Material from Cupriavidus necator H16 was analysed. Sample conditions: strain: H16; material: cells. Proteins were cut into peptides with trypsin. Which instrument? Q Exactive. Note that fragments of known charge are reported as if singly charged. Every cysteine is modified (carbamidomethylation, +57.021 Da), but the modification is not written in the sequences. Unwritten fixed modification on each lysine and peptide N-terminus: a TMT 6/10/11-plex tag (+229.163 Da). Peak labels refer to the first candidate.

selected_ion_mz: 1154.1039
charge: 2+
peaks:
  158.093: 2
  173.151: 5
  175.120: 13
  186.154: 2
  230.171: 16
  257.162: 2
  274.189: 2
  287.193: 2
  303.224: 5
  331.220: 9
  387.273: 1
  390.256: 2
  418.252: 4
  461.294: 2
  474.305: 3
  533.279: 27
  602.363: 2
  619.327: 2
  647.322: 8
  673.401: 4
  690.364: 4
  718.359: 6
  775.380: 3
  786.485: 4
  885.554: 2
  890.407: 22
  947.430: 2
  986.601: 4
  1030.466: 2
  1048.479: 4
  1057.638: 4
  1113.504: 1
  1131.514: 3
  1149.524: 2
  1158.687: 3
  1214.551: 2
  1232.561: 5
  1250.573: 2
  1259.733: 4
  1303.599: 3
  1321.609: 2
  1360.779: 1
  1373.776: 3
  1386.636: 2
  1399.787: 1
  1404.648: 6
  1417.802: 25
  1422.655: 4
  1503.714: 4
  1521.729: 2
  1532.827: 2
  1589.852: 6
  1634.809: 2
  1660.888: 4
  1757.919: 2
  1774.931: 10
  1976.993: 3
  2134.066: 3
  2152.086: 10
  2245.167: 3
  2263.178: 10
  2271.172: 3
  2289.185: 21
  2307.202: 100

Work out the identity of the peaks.
158.09 (y_1-NH3) | 175.12 (y_1) | 230.17 (intact tag) | 257.16 (y_2-NH3) | 274.19 (y_2) | 303.22 (a_1) | 331.22 (b_1) | 387.27 (y_3) | 390.26 (a_2) | 418.25 (b_2) | 474.31 (y_4) | 533.28 (b_3) | 602.36 (y_5) | 619.33 (a_4) | 647.32 (b_4) | 673.40 (y_6) | 690.36 (a_5) | 718.36 (b_5) | 775.38 (b_6) | 786.49 (y_7) | 885.55 (y_8) | 890.41 (b_7) | 947.43 (b_8) | 986.60 (y_9) | 1030.47 (b_9-H2O) | 1048.48 (b_9) | 1057.64 (y_10) | 1131.51 (b_10-H2O) | 1149.52 (b_10) | 1158.69 (y_11) | 1232.56 (b_11-H2O) | 1250.57 (b_11) | 1259.73 (y_12) | 1303.60 (b_12-H2O) | 1321.61 (b_12) | 1360.78 (y_13) | 1399.79 (y_14-H2O) | 1404.65 (b_13-H2O) | 1417.80 (y_14) | 1422.66 (b_13) | 1503.71 (b_14-H2O) | 1521.73 (b_14) | 1532.83 (y_15) | 1589.85 (y_16) | 1634.81 (b_15) | 1660.89 (y_17) | 1757.92 (y_18-NH3) | 1774.93 (y_18) | 1976.99 (y_20) | 2307.20 (precursor)

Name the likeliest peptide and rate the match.
1. TSDNAGDGTTTATVLAQSIVR (0.99)